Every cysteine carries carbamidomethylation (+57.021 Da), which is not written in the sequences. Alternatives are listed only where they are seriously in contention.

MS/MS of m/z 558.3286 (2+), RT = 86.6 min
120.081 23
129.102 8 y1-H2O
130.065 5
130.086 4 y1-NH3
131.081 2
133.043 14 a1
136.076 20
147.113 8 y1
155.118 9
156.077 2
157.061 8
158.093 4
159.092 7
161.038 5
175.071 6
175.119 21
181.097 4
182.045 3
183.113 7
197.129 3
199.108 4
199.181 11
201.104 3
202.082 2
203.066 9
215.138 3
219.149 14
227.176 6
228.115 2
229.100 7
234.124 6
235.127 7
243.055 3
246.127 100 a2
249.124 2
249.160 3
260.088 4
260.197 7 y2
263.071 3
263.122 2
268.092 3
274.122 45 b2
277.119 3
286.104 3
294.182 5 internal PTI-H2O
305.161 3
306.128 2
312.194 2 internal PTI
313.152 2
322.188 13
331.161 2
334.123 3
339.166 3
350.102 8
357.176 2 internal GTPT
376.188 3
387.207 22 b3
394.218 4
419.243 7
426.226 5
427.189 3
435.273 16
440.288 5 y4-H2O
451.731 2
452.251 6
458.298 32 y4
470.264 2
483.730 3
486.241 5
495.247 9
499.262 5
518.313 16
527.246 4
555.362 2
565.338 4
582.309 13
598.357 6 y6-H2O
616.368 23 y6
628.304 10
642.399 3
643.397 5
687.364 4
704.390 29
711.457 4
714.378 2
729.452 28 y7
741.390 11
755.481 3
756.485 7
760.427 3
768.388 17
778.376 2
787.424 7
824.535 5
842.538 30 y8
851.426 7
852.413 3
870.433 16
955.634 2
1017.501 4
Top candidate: CLLLGTPTIK, almost certain, 99%
Monoisotopic mass: 1114.6420 Da
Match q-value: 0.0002
Protein: TROVE domain-containing protein (A0A8R1WIG7)
Protein's organism: Bombyx mori
Neutral mass: 1114.643 Da
Stretches of unproven order: C1-L2, G5-T6, P7-T8
Probably mixed in: SDM(+15.99)WM(+15.99)IFR, charge 2, m/z 559.24; its peaks: y1 175.119, b2 203.066, y2 322.188, b3 350.102, y3 435.273, y4 582.309, y5 768.388

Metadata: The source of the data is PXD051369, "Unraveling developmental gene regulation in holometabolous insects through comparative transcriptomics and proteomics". Derived from Bombyx mori. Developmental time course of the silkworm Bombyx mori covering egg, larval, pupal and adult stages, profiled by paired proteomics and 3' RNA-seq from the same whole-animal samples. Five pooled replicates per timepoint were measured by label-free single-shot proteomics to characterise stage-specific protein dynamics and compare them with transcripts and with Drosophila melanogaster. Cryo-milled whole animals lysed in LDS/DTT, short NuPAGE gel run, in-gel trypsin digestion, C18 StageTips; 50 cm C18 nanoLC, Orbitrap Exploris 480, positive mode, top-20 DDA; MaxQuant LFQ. Sample conditions: material: whole animal; time: egg, freshly laid (white); stage: egg. The digestion used trypsin. Data were collected with HCD fragmentation on Orbitrap Exploris 480.